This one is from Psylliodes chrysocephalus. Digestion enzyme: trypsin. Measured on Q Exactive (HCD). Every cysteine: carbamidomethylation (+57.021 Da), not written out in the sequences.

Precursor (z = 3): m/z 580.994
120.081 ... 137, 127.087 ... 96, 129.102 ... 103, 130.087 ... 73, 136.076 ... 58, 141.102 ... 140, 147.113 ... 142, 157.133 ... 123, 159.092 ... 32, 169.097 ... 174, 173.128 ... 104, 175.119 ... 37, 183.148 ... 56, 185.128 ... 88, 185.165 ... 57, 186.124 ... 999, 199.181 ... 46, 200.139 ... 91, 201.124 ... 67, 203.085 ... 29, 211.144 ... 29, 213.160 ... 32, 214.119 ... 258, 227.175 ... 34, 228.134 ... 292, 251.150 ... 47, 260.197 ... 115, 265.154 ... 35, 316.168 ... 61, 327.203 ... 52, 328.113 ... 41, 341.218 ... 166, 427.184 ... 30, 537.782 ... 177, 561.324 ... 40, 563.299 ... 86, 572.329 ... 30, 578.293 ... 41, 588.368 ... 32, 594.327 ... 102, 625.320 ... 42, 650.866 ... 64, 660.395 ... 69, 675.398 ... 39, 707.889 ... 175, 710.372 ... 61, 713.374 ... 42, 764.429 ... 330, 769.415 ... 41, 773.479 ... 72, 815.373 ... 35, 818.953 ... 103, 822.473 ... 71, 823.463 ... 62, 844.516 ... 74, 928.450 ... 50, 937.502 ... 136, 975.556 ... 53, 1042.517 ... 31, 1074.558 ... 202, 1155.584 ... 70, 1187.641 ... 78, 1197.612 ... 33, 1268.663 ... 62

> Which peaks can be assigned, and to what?
ion	m/z
y_1	147.113
y_2	260.197
y_5	588.368
y_6	675.398
y_7	822.473
y_8	937.502
y_9	1074.558
y_9^2	537.782
y_10	1187.641
y_10^2	594.327
y_11^2	650.866
y_12^2	707.889
y_13^2	764.429
b_2	214.119
b_3	327.203
y_1-H2O	129.102
y_1-NH3	130.087
a_2	186.124
int VI-CO	185.165
int IL-CO	199.181
int IN-CO	200.139
int VI	213.160
int IL	227.175
int IN	228.134
int LH	251.150
int INI	341.218
F immonium	120.081

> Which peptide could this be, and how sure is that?
NVINILHDFSTNIIK [near certain]

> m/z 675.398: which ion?
The ion y_6 gives the peak at m/z 675.398; it corresponds to the last 6 residues (STNIIK), charge 1+.